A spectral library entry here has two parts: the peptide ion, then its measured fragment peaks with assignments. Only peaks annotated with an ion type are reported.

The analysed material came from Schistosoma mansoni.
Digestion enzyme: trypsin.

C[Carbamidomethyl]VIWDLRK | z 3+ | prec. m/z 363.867
"84.08","251" imm K-NH3
"86.10","999" imm L/I
"129.10","90" y1-H2O
"130.09","22" y1-NH3
"133.04","131" a1
"147.11","49" y1
"159.09","160" imm W
"232.11","326" a2
"260.11","36" b2
"303.21","28" y2
"416.30","198" y3
"531.33","169" y4
"717.40","311" y5
ID confidence: very strong

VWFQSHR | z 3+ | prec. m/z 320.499
"72.08","999" imm V
"84.04","60" imm Q-NH3
"110.07","100" imm H
"112.09","35" imm R-NH3
"120.08","739" imm F
"159.09","394" imm W
"175.12","311" y1
"225.10","47" internal-SH
"258.16","42" a2
"276.13","20" internal-FQ
"295.15","30" y2-NH3
"312.18","60" y2
"382.18","29" y3-NH3
"399.21","208" y3
"509.26","32" y4-H2O
"510.24","119" y4-NH3
"527.27","185" y4
"674.34","178" y5
"843.39","83" y6-NH3
ID confidence: very strong

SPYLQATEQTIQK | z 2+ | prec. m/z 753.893
"129.10","725" y1-H2O
"130.09","236" y1-NH3
"136.08","999" imm Y
"147.11","331" y1
"185.09","362" b2
"258.14","195" y2-NH3
"275.17","110" y2
"348.16","372" b3
"847.44","188" y7
"918.48","196" y8
ID confidence: very strong

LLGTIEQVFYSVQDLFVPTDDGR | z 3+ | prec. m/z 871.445
"187.11","22" internal-SV
"199.18","46" a2
"201.12","17" internal-DL-CO
"227.18","37" b2
"228.13","36" internal-QV
"229.12","19" internal-DL
"232.14","277" y2
"244.09","155" internal-QD
"261.16","20" internal-LF
"339.17","25" internal-EQV-H2O
"343.16","73" internal-VQD
"347.17","142" y3
"357.18","47" internal-EQV
"367.23","31" b4-H2O
"371.19","15" internal-IEQ
"376.19","18" internal-DLF
"385.24","27" b4
"429.16","25" internal-PTDD
"430.19","57" internal-SVQD
"462.19","32" y4
"480.32","28" b5-H2O
"498.33","17" b5
"563.24","53" y5
"609.36","18" b6-H2O
"642.28","29" y6-H2O
"643.27","44" y6-NH3
"660.29","999" y6
"737.42","21" b7-H2O
"755.43","35" b7
"759.36","340" y7
"836.49","81" b8-H2O
"854.50","157" b8
"906.43","477" y8
"983.56","47" b9-H2O
"1001.57","96" b9
"1019.52","146" y9
"1134.54","180" y10
"1146.63","23" b10-H2O
"1164.63","51" b10
"1233.65","107" b11-H2O
"1245.57","51" y11-NH3
"1251.66","41" b11
"1262.60","61" y11
"1332.71","31" b12-H2O
ID confidence: very strong